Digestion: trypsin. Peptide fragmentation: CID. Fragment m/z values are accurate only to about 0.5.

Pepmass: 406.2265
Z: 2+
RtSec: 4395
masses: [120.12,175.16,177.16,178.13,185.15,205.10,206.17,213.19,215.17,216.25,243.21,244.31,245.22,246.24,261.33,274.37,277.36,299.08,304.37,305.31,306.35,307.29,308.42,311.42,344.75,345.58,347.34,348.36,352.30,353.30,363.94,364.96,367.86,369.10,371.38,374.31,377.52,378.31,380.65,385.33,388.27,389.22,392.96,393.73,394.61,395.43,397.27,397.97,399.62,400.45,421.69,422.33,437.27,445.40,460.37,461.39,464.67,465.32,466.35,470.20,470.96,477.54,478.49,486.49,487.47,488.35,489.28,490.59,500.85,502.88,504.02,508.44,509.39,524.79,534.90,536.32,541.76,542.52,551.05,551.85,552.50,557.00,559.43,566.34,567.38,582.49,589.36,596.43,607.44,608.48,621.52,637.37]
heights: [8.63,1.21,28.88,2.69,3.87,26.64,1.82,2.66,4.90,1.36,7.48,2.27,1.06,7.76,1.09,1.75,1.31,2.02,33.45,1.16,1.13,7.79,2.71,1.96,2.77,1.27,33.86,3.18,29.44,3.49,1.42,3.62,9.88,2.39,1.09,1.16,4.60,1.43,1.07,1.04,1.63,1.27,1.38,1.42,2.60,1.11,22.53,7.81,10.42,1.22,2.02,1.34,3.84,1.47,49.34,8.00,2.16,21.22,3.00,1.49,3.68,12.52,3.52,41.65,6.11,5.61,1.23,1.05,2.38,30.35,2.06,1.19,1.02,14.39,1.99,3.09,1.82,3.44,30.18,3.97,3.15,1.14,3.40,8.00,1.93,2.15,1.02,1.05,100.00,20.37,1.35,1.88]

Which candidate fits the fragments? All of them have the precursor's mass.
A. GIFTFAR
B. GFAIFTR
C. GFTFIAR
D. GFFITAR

D, that is, GFFITAR.

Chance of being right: 99%
Peak annotations: 120.12 = Imm-F | 177.16 = a(2)+ | 205.10 = b(2)+ | 246.24 = y(2)+ | 304.37 = y(5)++ | 347.34 = y(3)+ | 352.30 = b(3)+ | 353.30 = b(3)+ isotope | 397.27 = precursor-H2O++ | 460.37 = y(4)+ | 461.39 = y(4)+ isotope | 465.32 = b(4)+ | 466.35 = b(4)+ isotope | 566.34 = b(5)+ | 567.38 = b(5)+ isotope | 607.44 = y(5)+ | 608.48 = y(5)+ isotope